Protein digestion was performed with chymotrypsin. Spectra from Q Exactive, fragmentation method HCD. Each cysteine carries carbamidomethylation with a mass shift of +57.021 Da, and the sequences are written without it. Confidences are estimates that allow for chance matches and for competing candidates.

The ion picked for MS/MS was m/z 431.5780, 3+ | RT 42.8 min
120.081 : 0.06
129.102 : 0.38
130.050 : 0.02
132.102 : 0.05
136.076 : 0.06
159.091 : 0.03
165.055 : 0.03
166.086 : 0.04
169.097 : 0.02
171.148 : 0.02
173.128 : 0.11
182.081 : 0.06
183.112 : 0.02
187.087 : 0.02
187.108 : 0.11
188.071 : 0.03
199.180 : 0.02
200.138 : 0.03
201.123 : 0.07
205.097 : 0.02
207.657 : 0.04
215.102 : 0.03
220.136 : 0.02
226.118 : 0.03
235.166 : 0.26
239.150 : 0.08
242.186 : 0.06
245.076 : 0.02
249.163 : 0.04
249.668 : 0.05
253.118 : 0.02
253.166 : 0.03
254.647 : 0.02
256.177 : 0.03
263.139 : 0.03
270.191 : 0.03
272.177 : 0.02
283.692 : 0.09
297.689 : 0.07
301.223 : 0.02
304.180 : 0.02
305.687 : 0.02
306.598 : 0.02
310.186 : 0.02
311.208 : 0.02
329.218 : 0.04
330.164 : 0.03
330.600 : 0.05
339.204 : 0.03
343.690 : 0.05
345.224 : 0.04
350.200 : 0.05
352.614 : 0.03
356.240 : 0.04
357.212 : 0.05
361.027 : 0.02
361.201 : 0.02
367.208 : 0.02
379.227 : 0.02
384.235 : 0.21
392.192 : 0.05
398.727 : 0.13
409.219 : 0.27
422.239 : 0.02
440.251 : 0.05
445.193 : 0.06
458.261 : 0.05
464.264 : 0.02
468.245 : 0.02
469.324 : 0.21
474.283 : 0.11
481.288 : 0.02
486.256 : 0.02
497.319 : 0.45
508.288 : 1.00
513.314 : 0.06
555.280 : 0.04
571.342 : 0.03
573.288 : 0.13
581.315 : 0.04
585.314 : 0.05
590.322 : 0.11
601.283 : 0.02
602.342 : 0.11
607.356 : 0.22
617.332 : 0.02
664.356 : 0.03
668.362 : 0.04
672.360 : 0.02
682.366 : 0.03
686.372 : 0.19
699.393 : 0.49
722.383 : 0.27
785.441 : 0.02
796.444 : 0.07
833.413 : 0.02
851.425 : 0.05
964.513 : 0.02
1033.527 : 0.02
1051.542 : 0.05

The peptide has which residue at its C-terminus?
Y = tyrosine.

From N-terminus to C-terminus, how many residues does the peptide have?
The peptide has 11 residues.

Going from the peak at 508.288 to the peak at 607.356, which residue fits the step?
They sit 99.068 apart, and that matches valine (V) (residue mass 99.068).

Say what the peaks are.
182.08 → y1+ +Y
253.12 → y2+ +A
409.22 → y3+ +R
508.29 → y4+ +V
254.65 → y4++
607.36 → y5+ +V
304.18 → y5++
722.38 → y6+ +D
851.43 → y7+ +E
964.51 → y8+ +L
1051.54 → y9+ +S
590.32 → y10++ +K
242.19 → b2+ +IK
329.22 → b3+ +S
571.34 → b5+ +LE
686.37 → b6+ +D
343.69 → b6++
785.44 → b7+ +V
392.19 → y3-NH3+
833.41 → y7-H2O+
1033.53 → y9-H2O+
581.32 → y10-H2O++
311.21 → b3-H2O+
668.36 → b6-H2O+
301.22 → a3+
330.16 → internal-SLE
445.19 → internal-SLED
458.26 → internal-KSLE
136.08 → imm. Y

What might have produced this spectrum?
IKSLEDVVRAY [firm, 99%]

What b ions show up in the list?
b2, b3, b5, b6 and b7.